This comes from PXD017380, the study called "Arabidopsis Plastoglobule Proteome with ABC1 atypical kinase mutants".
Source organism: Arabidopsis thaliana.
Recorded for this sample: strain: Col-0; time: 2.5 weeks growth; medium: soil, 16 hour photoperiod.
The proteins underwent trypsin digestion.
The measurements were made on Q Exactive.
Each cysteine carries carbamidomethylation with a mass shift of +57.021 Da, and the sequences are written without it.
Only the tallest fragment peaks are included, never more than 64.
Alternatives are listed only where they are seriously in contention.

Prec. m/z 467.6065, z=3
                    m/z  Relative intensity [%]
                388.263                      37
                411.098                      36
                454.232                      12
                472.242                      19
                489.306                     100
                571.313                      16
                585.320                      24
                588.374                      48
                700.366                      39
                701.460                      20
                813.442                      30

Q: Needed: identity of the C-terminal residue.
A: That is lysine (K).

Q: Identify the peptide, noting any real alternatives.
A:
#1 VEKDVELVTGALK - confident

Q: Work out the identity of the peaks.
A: 388.263 y4, 454.232 b4-H2O, 472.242 b4, 489.306 y5, 571.313 b5, 588.374 y6, 700.366 b6, 701.460 y7, 813.442 b7